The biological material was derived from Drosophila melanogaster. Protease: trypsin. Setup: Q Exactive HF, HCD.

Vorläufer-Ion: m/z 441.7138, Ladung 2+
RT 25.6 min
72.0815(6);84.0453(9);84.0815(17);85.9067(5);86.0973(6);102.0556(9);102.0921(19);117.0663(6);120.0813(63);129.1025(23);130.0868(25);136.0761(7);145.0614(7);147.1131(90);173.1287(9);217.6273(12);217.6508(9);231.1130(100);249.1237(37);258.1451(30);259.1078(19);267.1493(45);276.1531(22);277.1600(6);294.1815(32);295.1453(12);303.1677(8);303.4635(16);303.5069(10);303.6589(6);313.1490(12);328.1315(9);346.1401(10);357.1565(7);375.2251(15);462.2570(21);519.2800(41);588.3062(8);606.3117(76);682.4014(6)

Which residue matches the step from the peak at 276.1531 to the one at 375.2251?
The residue mass of valine (V) is 99.0684, which matches the gap of 99.0720.

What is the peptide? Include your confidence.
EFSGSVEK
Estimated probability: 99%

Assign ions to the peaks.
72.0815 [immonium V], 84.0453 [immonium E-H2O], 84.0815 [immonium K-NH3], 102.0556 [a(1)], 117.0663 [internal SG-CO], 120.0813 [immonium F], 129.1025 [y(1)-H2O], 130.0868 [y(1)-NH3], 145.0614 [internal SG], 147.1131 [y(1)], 249.1237 [a(2)], 258.1451 [y(2)-H2O], 259.1078 [b(2)-H2O], 276.1531 [y(2)], 295.1453 [y(6)-NH3^2+], 303.6589 [y(6)^2+], 346.1401 [b(3)-H2O], 375.2251 [y(3)], 462.2570 [y(4)], 519.2800 [y(5)], 588.3062 [y(6)-H2O], 606.3117 [y(6)]

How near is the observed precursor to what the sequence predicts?
m/z (calc) = 441.7138; error = 0.0 ppm.

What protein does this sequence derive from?
Annexin B9 (AnxB9, P22464), residues 234 to 241.

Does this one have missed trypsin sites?
Missed sites: 0.